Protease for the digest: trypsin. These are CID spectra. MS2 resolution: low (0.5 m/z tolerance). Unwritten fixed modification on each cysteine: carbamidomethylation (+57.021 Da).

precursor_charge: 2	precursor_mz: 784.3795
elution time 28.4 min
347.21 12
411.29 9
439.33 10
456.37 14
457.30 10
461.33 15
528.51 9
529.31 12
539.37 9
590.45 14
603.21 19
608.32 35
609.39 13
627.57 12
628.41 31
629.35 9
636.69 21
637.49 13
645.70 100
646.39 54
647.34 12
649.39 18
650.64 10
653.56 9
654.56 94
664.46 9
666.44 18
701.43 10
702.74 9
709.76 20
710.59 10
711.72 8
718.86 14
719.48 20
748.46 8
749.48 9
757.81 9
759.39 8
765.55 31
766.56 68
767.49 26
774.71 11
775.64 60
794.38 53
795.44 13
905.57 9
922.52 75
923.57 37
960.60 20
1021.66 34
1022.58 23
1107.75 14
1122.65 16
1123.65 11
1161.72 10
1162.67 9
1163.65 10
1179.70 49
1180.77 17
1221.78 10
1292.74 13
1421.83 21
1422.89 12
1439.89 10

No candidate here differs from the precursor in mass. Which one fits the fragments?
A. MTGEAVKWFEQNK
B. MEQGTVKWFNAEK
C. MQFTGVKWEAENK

The answer is B. The matched b and y ions number 7 for A, 19 for B and 9 for C.

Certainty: secure
Fragment assignments: 654.56 [y11^2] | 922.52 [y7] | 775.64 [precursor-H2O^2] | 646.39 [b6] | 794.38 [y6] | 1179.70 [y10] | 923.57 [y7 13C] | 608.32 [y5] | 1021.66 [y8] | 628.41 [b6-H2O] | 1022.58 [y8 13C] | 1421.83 [b12] | 960.60 [b8] | 1180.77 [y10 13C] | 1122.65 [y9] | 461.33 [y4] | 1107.75 [b9] | 590.45 [y10^2 or y5-H2O] | 1292.74 [b11] | 795.44 [y6 13C] | 609.39 [y5 13C] | 347.21 [y3] | 1422.89 [b12 13C] | 647.34 [b6 13C] | 529.31 [b5-H2O] | 1123.65 [y9 13C] | 1161.72 [y10-H2O] | 1221.78 [b10] | 905.57 [y7-NH3]